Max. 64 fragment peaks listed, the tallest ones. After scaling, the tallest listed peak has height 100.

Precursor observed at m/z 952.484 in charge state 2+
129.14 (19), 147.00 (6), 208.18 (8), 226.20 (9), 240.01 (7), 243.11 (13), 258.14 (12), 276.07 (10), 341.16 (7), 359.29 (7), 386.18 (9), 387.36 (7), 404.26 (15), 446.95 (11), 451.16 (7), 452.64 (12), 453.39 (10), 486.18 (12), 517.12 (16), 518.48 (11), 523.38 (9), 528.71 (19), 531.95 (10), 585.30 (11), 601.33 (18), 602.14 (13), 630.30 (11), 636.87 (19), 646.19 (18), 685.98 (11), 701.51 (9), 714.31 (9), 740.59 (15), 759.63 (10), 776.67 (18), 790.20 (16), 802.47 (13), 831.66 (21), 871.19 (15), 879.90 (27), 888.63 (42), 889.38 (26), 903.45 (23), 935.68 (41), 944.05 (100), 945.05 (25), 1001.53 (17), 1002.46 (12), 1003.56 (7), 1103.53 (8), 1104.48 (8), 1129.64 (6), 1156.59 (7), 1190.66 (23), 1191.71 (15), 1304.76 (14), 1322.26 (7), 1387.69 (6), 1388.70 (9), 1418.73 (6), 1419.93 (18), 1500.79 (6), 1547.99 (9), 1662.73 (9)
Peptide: KNNEDLSTVKEELQEK (secure, 99%)
Molecular formula: C79H134N22O32
Theoretical neutral mass: 1902.9535 Da
Intensity explained: 34%
Precursor neutral mass: 1902.953 Da
Residues the ladder does not order: N3-E4, T8-V9
Ions assigned: 147.00 is y1, 276.07 is y2, 404.26 is y3, 903.45 is y7, 1103.53 is y9, 1190.66 is y10, 1418.73 is y12, 831.66 is y14^2, 888.63 is y15^2, 243.11 is b2, 486.18 is b4, 601.33 is b5, 714.31 is b6, 1001.53 is b9, 1129.64 is b10, 1387.69 is b12, 1500.79 is b13, 129.14 is y1-H2O, 258.14 is y2-H2O, 386.18 is y3-H2O, 226.20 is b2-NH3, 1002.46 is b9+i, 1191.71 is y10+i

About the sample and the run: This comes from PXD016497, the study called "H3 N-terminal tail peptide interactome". The sample material stems from Xenopus laevis. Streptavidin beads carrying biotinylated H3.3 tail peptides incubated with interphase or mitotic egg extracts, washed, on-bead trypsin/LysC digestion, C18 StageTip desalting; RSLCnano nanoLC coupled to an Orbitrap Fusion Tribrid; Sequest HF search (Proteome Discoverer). Recorded for this sample: material: egg extract; extract: biotinylated H3.3 N-terminal tail peptide pull-down, streptavidin beads. The protease here was trypsin. Fragmentation technique: HCD. Fragment tolerance: 0.5 m/z.